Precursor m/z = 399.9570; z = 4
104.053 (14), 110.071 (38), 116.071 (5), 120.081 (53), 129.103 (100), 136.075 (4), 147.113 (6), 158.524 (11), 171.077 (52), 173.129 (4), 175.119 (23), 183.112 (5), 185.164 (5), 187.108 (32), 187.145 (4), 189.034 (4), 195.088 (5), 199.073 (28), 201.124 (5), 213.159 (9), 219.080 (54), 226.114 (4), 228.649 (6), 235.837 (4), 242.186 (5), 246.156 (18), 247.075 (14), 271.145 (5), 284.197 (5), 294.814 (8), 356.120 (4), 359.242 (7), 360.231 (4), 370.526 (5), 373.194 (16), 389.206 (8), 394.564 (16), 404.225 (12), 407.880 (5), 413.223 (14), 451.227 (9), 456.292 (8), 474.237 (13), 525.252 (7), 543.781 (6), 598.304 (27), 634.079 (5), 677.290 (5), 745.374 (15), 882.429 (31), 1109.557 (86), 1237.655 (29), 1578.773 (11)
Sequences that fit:
  DMLKAGVHFGHQTR (very strong)
Modified residues: none; Error: -0.1 ppm; Intensity explained: 52%; Bonds covered: 9 of 13; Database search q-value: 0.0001; Species: Escherichia coli
Matched peaks: M immonium 104.05, H immonium 110.07, F immonium 120.08, y1 175.12, GH internal 195.09, a2 219.08, LK internal 242.19, b2 247.08, y4^2 271.15, y7^3 294.81, y10^3 370.53, y6^2 373.19, y3 404.23, y11^3 413.22, y5 598.30, y6 745.37, y7 882.43, y10 1109.56, y11 1237.66

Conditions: The sample was prepared from Escherichia coli. Minicells purified and lysed; anti-GFP pull-down of MS2-GFP-bound mRNA-protein complexes; on-bead trypsin digestion, C18 stage tips; nano-UPLC (Easy-nLC1000) 240-min gradient on Q Exactive Plus, HCD; MaxQuant/Perseus analysis. The sample: strain: chi1488 (minicell-producing); material: minicells (cell poles); extract: anti-GFP pull-down of MS2-GFP-bound RNA, on-bead tryptic digest. The digesting enzyme was trypsin. Analysis was carried out on Q Exactive Plus. Fragments with a clear isotope pattern were recalculated as singly charged ions.